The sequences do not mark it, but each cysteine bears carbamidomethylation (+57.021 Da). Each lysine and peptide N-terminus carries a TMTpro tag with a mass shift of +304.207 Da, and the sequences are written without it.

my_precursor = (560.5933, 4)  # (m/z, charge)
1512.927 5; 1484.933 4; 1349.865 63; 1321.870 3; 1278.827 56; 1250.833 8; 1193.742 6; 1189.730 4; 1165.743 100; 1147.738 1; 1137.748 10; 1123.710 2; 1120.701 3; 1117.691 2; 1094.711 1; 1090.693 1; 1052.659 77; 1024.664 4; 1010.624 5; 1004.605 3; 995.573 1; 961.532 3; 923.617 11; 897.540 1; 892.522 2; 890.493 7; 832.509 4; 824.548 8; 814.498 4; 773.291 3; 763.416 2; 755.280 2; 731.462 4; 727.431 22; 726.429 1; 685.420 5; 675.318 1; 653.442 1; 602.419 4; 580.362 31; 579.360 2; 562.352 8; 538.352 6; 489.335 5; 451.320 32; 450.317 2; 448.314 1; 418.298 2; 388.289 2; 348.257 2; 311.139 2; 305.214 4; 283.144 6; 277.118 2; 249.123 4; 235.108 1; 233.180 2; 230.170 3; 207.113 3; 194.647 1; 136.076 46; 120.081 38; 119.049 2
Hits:
1. SKVELIAYFEK (prob. 99%)
Modifications: only the fixed ones; Elemental formula: C87[13C]21H174N16[15N]6O27; Calculated monoisotopic mass: 2238.3445 Da; Error: -0.2 ppm; Explained intensity: 86%; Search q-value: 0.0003; Species: Rattus norvegicus
Ion assignments: b5 1165.74; b4 1052.66; b7 1349.87; b6 1278.83; imm(Y) 136.08; imm(F) 120.08; y1 451.32; y2 580.36; y3 727.43; b3 923.62; a5 1137.75; b2 824.55; y2-H2O 562.35; a6 1250.83; y4 890.49; YF-CO internal 283.14; b8 1512.93; cleaved tag 305.21; a8 1484.93; FE-CO internal 249.12; a4 1024.66; AY-CO internal 207.11; y5 961.53; a7 1321.87; FE internal 277.12; YF internal 311.14; AY internal 235.11; b5-H2O 1147.74

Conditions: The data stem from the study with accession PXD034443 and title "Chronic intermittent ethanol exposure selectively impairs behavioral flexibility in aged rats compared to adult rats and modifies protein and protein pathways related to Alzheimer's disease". The sample derives from Rattus norvegicus. Conditions of this sample: material: hippocampus; time: young adult (8 weeks old at start); tmt mix: ethanol gavage and water gavage rats; fraction: 15. Proteolytic enzyme: trypsin. Instrument used: Q Exactive HF.